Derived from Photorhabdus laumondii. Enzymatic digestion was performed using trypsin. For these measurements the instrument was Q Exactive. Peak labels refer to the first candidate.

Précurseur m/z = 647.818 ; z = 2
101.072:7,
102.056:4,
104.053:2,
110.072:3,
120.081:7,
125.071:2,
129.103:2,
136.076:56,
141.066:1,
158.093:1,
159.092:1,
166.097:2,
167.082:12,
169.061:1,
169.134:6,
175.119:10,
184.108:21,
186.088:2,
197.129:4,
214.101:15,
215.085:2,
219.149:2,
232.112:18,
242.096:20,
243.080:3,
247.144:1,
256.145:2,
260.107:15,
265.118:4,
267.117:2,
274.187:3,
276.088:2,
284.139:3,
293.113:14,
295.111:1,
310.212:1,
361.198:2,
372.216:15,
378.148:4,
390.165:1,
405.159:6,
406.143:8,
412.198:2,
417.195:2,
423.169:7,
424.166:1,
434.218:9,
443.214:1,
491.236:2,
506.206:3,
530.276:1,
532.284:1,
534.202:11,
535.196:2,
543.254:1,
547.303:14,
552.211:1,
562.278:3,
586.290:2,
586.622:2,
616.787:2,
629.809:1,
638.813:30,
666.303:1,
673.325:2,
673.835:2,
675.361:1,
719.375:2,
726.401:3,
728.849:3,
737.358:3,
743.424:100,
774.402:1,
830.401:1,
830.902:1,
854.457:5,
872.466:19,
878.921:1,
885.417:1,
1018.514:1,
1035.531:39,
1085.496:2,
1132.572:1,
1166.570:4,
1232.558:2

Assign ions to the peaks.
101.072 a1 | 102.056 E immonium | 104.053 M immonium | 136.076 Y immonium | 158.093 y1-NH3 | 169.134 internal PV-CO | 175.119 y1 | 197.129 internal PV | 232.112 a2 | 242.096 b2-H2O | 243.080 b2-NH3 | 260.107 b2 | 265.118 internal YE-CO | 267.117 internal MY-CO | 274.187 y2 | 293.113 internal YE | 295.111 internal MY | 310.212 internal PVL | 372.216 y6++ | 390.165 internal YEP | 405.159 b3-H2O | 406.143 b3-NH3 | 417.195 y3-NH3 | 423.169 b3 | 424.166 b3 M+1 | 434.218 y3 | 530.276 y4-NH3 | 534.202 b4-H2O | 535.196 b4-H2O M+1 | 547.303 y4 | 552.211 b4 | 638.813 p-H2O++ | 726.401 y6-NH3 | 743.424 y6 | 854.457 y7-H2O | 872.466 y7 | 1035.531 y8 | 1166.570 y9

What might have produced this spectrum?
QMYEPVLC(cam)VR [high, 99%]

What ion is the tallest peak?
The ion y6 accounts for m/z 743.424: the last 6 residues (PVLCVR), charge 1+.

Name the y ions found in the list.
y1, y2, y3, y4, y6, y7, y8 and y9.